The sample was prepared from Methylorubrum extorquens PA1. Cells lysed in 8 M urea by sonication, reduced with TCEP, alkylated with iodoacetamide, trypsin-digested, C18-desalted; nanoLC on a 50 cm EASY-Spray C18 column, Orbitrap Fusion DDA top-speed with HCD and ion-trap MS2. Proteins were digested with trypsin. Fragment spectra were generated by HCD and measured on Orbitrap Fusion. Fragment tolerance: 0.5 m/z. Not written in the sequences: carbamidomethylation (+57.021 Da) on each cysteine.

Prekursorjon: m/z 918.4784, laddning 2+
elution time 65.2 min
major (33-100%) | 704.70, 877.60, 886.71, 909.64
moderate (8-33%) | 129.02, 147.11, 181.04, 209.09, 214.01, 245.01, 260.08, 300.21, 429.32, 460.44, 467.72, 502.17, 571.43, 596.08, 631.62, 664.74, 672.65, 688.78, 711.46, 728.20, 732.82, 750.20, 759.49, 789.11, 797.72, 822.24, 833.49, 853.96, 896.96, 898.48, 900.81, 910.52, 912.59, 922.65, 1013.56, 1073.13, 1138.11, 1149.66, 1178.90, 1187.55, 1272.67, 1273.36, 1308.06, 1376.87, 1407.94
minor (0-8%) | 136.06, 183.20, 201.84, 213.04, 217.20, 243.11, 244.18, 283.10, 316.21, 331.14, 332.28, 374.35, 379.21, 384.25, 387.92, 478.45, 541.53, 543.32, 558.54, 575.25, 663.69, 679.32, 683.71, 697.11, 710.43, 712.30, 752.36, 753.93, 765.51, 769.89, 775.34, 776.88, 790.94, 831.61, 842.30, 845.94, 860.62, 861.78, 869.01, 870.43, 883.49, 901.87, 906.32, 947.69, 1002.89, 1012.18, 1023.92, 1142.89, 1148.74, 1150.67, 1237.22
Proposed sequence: EGLEPM[+15.9949]KLYAIDEAIK, probability 99%
PTMs: oxidation on M6
Chemical formula: C82H134N18O27S
Mass error: +2.0 ppm
Matched intensity: 24%
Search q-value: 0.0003
Source protein: Large ribosomal subunit protein uL1 (rplA, A9W8M1)
Organism: Methylorubrum extorquens
Observed mass: 1834.942 Da
Interpreted peaks:
* 147.11 = y1
* 260.08 = y2
* 331.14 = y3
* 460.44 = y4
* 575.25 = y5
* 759.49 = y7
* 922.65 = y8
* 1407.94 = y12
* 704.70 = y12++
* 853.96 = y15++
* 300.21 = b3
* 429.32 = b4
* 1148.74 = b10
* 631.62 = b11++
* 1376.87 = b12
* 789.11 = b14++
* 909.64 = precursor-H2O++
* 136.06 = imm. Y